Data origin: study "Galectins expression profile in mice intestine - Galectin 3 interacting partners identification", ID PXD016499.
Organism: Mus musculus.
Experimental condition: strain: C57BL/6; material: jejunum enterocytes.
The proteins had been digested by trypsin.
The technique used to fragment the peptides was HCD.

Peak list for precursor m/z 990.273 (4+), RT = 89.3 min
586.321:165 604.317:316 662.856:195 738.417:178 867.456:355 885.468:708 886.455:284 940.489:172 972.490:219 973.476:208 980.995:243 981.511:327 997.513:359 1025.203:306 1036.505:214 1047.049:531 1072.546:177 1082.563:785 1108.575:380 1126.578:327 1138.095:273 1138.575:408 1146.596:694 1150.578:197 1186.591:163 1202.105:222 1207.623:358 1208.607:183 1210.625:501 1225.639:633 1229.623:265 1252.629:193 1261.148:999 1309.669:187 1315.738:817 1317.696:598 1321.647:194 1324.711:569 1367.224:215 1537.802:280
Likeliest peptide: IGTSGGIGLEPGSVVITQQAVNEC(+57.02)FKPEFEQIVLGKR
Probability: 0.90
Not ruled out: none close
Modified residues: carbamidomethylation on C24
Formula: C175H285N47O55S
Calculated mass: 3957.0670 Da
Intensity explained: 72%
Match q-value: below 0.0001
From protein: Uridine phosphorylase 1 (Upp1, P52624)
Position in protein: 140-176
Organism: Mus musculus
Stretches of unproven order: I1-I7, G8-E10, P11-S13, E23-K26, P27-R37
Peaks accounted for:
b(7) 586.32
b(9)-H2O 738.42
b(10)-H2O 867.46
b(10) 885.47
y(15)^2+ 940.49
y(16)^2+ 997.51
y(27)^3+ 1025.20
y(17)^2+ 1047.05
y(18)^2+ 1082.56
b(13)-H2O 1108.58
b(13) 1126.58
y(19)-NH3^2+ 1138.10
y(19)^2+ 1146.60
y(20)-NH3^2+ 1202.11
b(14)-H2O 1207.62
y(20)^2+ 1210.63
b(14) 1225.64
y(21)-NH3^2+ 1252.63
y(21)^2+ 1261.15
y(11) 1315.74
y(22)^2+ 1317.70
b(15) 1324.71
y(23)^2+ 1367.22